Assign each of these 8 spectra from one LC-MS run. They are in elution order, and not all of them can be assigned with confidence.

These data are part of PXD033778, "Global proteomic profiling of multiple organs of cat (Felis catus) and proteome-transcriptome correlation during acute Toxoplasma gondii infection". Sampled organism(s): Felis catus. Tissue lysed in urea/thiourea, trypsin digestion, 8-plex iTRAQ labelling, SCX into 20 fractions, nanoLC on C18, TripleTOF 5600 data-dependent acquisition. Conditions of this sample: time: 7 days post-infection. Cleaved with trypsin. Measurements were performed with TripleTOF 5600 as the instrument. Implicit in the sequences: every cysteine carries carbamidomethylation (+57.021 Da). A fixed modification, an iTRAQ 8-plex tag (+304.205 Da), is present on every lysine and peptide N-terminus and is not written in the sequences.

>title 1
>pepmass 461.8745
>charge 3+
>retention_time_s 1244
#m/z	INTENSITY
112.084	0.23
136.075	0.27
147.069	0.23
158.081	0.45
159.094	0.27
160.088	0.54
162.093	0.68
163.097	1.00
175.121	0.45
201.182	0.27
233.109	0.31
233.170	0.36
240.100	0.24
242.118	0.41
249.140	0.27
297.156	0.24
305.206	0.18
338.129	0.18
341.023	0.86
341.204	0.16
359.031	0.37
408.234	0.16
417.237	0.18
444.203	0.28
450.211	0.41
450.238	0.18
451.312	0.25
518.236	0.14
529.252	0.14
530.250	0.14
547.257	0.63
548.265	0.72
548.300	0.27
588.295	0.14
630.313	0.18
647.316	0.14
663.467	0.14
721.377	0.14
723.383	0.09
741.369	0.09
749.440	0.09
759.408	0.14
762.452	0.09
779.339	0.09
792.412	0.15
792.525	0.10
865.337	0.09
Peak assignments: none made
Top candidate: unknown

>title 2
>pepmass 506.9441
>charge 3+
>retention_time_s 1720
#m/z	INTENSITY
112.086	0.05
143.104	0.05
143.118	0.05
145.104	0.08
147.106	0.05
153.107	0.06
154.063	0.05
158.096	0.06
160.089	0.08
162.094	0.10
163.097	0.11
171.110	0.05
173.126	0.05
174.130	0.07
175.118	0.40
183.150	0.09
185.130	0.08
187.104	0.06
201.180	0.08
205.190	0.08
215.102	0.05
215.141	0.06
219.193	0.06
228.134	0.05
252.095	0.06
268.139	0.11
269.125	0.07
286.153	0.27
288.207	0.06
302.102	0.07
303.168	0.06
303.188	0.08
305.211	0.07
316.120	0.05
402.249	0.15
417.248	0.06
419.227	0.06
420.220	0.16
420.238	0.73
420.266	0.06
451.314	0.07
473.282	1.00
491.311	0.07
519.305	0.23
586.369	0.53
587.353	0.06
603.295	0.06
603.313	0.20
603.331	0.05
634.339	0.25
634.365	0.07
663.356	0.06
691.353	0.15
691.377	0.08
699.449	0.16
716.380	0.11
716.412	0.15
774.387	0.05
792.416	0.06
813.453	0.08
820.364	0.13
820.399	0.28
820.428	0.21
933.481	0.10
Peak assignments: 112.086: Imm-R-NH3 | 175.118: y1 | 288.207: y2 | 305.211: cleaved tag | 420.238: b1 | 491.311: a2 | 519.305: b2 | 634.339: b3 | 663.356: a4 | 691.353: b4 | 774.387: b5-H2O
Top candidate: DVDGTPWRLR
How sure: strong
Order not fixed by the main ion series: T5-R8

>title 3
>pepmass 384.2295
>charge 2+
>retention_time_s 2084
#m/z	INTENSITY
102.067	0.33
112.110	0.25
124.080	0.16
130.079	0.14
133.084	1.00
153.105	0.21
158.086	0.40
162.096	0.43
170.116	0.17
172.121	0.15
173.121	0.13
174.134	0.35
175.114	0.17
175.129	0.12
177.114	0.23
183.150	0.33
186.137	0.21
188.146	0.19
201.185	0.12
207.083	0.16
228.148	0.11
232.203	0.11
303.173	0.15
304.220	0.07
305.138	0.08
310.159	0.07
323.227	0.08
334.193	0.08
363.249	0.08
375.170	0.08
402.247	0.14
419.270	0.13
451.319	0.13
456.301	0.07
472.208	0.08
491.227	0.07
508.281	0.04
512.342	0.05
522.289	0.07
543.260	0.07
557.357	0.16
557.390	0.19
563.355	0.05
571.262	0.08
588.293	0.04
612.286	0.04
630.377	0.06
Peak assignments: none made
Top candidate: unknown

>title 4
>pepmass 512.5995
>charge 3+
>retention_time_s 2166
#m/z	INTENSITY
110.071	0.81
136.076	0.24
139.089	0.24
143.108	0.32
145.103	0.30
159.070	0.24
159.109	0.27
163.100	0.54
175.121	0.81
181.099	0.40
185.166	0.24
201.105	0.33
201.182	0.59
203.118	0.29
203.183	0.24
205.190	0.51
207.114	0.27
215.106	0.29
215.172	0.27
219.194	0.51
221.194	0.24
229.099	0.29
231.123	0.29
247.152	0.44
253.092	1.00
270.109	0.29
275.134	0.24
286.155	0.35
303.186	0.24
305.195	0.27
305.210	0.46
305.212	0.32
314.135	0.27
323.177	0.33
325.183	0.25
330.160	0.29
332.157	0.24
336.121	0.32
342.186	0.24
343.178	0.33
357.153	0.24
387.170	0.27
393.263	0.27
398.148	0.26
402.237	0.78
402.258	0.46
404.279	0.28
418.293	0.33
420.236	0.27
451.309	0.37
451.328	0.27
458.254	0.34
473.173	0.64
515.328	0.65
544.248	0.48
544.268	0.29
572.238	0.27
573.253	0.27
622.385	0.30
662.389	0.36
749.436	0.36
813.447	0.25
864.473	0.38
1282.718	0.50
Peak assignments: none made
Top candidate: unknown

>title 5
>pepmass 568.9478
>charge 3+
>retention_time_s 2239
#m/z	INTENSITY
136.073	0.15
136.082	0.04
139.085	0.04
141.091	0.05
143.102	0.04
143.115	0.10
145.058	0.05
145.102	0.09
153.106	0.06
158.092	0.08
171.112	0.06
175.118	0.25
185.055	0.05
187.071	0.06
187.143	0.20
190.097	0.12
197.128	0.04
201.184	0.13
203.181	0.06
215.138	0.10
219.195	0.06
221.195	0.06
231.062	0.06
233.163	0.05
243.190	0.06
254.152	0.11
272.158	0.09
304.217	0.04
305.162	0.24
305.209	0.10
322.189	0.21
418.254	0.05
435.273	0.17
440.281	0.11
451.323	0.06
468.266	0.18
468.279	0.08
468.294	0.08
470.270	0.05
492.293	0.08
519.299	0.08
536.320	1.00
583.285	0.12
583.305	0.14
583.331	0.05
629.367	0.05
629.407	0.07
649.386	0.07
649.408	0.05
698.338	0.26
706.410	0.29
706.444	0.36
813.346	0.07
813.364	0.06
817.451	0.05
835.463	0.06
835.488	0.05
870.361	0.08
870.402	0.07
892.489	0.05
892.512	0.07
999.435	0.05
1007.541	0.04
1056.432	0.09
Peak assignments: none made
Top candidate: no peptide assigned

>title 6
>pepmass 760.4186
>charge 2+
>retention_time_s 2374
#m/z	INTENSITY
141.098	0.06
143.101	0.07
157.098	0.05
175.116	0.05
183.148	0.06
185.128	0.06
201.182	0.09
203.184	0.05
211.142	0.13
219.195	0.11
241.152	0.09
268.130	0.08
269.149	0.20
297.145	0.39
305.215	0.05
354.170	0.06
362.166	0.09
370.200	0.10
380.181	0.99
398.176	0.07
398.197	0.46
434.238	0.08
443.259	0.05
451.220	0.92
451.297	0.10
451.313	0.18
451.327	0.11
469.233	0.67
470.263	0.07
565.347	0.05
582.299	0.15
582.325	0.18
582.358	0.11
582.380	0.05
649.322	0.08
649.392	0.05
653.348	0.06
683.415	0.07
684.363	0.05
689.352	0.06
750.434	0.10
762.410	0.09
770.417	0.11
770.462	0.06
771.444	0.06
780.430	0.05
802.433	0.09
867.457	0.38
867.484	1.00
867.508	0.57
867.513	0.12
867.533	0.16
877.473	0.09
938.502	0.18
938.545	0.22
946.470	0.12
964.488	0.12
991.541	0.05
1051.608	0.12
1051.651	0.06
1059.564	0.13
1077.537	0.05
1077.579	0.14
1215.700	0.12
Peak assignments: none made
Top candidate: unknown

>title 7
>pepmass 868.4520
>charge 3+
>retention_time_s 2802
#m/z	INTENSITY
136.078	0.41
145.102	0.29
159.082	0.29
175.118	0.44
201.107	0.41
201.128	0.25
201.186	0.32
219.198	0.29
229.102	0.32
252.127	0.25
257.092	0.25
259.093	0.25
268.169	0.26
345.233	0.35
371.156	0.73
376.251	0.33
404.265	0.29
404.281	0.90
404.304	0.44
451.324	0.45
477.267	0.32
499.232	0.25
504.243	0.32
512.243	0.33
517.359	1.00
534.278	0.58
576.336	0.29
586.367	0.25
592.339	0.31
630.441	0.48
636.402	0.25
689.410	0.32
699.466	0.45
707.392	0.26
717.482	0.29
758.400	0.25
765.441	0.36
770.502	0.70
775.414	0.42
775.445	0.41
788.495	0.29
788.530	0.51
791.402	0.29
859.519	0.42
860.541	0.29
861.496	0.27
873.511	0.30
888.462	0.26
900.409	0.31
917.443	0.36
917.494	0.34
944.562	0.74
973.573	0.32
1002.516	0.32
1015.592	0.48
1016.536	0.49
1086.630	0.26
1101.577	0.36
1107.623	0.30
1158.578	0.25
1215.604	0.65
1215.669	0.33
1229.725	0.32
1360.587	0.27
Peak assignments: none made
Top candidate: not identified

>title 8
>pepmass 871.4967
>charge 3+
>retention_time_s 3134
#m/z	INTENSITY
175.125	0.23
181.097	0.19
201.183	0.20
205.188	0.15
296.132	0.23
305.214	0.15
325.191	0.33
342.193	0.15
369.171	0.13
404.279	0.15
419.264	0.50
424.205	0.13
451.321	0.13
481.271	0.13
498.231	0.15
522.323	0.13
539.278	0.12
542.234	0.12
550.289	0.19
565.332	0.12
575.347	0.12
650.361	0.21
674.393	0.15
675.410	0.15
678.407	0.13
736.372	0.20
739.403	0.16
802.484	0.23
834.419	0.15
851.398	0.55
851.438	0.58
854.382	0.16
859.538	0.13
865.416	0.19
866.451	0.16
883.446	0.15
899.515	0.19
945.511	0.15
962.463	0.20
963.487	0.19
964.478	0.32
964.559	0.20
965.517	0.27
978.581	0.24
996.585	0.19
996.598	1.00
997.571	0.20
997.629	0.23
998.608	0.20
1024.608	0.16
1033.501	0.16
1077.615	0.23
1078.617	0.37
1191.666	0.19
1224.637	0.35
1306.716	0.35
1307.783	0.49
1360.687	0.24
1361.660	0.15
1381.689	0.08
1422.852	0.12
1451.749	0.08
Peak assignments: 305.214: cleaved tag | 325.191: PQV internal | 419.264: b1 | 550.289: b2 | 575.347: y5 | 802.484: y7 | 851.438: b5 | 899.515: y8 | 978.581: y9-H2O | 996.585: y9 | 1307.783: y12
Top candidate: NMVSDLLIDPTLPPQVISSLR
How sure: moderate